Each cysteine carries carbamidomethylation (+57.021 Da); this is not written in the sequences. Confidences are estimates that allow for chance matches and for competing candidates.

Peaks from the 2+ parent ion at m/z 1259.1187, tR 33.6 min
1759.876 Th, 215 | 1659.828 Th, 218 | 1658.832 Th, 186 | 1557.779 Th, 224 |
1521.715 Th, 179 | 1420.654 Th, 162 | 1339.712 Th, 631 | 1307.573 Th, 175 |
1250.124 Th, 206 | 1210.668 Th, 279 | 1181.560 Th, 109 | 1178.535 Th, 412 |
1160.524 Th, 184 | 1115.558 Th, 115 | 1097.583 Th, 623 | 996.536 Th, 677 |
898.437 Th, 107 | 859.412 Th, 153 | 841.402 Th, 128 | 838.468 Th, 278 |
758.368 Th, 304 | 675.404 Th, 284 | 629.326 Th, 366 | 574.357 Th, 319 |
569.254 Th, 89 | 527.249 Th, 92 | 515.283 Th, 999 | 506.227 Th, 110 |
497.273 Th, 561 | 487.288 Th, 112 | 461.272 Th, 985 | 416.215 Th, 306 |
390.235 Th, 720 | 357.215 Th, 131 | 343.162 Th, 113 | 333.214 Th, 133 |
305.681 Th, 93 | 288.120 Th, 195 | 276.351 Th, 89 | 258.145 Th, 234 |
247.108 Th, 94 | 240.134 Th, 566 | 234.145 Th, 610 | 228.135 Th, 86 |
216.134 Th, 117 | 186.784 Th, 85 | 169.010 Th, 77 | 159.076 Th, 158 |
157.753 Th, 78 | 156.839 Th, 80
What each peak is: y2 +SK 234.145, y3 +V 333.214, y4 +G 390.235, y5 +A 461.272, y6 +I 574.357, y7 +T 675.404, y8 +Y 838.468, y10 +GT 996.536, y11 +T 1097.583, y12 +L 1210.668, y13 +E 1339.712, y14 +W(+31.99) 1557.779, y15 +T 1658.832, y16 +T 1759.876, y20^2+ 1115.558, b2 +SA 159.076, b3 +E 288.120, b4 +K 416.215, b5 +V 515.283, b6 +N 629.326, b7 +E 758.368, b8 +T 859.412, b10 +TW(+31.99) 1178.535, b11 +E 1307.573, b12 +L 1420.654, b13 +T 1521.715, y2-18 216.134, b5-18 497.273, b8-18 841.402, b10-18 1160.524, a5 487.288, precursor-18^2+ 1250.124, AGV internal 228.135, EK-18 internal 240.134, EK internal 258.145, VNE internal 343.162, EKV internal 357.215, y15 13C 1659.828
Leading candidate: SAEKVNETTW(+31.99)ELTGTYTIAGVSK
Posterior probability: 90%
Calculated monoisotopic mass: 2516.2282 Da | Error: -2.1 ppm | Bonds covered: 19 of 22 | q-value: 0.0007 | Protein's organism: Flavobacterium johnsoniae | Order not fixed by the main ion series: S1-A2, G14-T15, S22-K23

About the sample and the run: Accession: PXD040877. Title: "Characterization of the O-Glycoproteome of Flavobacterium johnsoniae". The material is from Flavobacterium johnsoniae UW101. Recorded for this sample: strain: UW101; extract: SDS-PAGE gel bands, trypsin digest. Peptides were generated by digestion with trypsin. MS instrument: Orbitrap Fusion Lumos.